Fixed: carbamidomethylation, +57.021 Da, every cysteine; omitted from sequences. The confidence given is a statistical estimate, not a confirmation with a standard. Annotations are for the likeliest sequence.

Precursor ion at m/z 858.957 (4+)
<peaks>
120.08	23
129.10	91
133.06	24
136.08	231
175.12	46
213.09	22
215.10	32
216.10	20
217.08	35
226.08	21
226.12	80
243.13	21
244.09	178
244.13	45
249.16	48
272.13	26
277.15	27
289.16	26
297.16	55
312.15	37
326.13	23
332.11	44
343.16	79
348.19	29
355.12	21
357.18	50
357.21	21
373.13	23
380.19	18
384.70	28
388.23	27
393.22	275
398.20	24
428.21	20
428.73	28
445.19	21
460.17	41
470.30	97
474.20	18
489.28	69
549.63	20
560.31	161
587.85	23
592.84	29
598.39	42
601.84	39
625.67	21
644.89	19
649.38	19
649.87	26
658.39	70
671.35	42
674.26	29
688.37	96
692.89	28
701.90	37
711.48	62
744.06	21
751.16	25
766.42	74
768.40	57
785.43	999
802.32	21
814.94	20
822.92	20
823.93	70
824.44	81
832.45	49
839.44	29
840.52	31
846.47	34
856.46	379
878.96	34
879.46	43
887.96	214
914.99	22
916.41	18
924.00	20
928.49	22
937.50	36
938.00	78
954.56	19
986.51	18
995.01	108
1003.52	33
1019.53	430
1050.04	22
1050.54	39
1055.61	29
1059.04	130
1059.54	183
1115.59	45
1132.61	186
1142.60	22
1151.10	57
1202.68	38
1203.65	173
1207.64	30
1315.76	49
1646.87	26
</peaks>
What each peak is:
mz,ion
175.12,y_1 +R
289.16,y_2 +N
388.23,y_3 +V
489.28,y_4 +T
560.31,y_5 +A
688.37,y_6 +Q
785.43,y_7 +P
393.22,y_7 2+
856.46,y_8 +A
428.73,y_8 2+
1019.53,y_9 +Y
1132.61,y_10 +L
1203.65,y_11 +A
244.13,b_2 +KD
357.21,b_3 +L
470.30,b_4 +I
598.39,b_5 +K
711.48,b_6 +I
840.52,b_7 +E
954.56,b_8 +N
1055.61,b_9 +T
1202.68,b_10 +F
601.84,b_10 2+
1315.76,b_11 +L
658.39,b_11 2+
701.90,b_12 2+ +S
766.42,b_13 2+ +E
1646.87,b_14 +D
823.93,b_14 2+
549.63,b_14 3+
887.96,b_15 2+ +Q
937.50,b_16 2+ +V
995.01,b_17 2+ +D
1059.04,b_18 2+ +Q
1115.59,b_19 2+ +L
744.06,b_19 3+
1151.10,b_20 2+ +A
1207.64,b_21 2+ +L
272.13,y_2-NH3
671.35,y_6-NH3
768.40,y_7-NH3
384.70,y_7-NH3 2+
839.44,y_8-NH3
226.12,b_2-H2O
592.84,b_10-H2O 2+
649.38,b_11-H2O 2+
649.87,b_11-NH3 2+
692.89,b_12-H2O 2+
814.94,b_14-H2O 2+
878.96,b_15-H2O 2+
879.46,b_15-NH3 2+
928.49,b_16-H2O 2+
986.51,b_17-NH3 2+
1050.04,b_18-H2O 2+
1050.54,b_18-NH3 2+
1142.60,b_20-NH3 2+
215.10,int. VD
216.10,int. NT
217.08,int. SE
226.08,int. EN-H2O
243.13,int. IE
244.09,int. EN
249.16,int. LY-CO
277.15,int. LY
297.16,int. APQ
332.11,int. SED
343.16,int. DQV
348.19,int. FLS
355.12,int. EDQ-H2O
357.18,int. IEN
373.13,int. EDQ
398.20,int. PQAT
428.21,int. DQLA
445.19,int. LSED
460.17,int. SEDQ
120.08,imm(F)
136.08,imm(Y)
824.44,b_14 2+ isotope
938.00,b_16 2+ isotope
1059.54,b_18 2+ isotope
Candidate: KDLIKIENTFLSEDQVDQLALYAPQATVNR (prob. 0.99)
Mods: none; Backbone bonds with an ion: 28 of 29; Taxon: Escherichia coli; Neutral mass: 3431.799 Da

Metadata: The analysed material came from Escherichia coli. The sample: material: Fanconi anaemia monoubiquitin ligase complex; extract: SCX fractionation; fraction: SCX 25 to 28. Digest: trypsin. What were the spectra measured on? Q Exactive.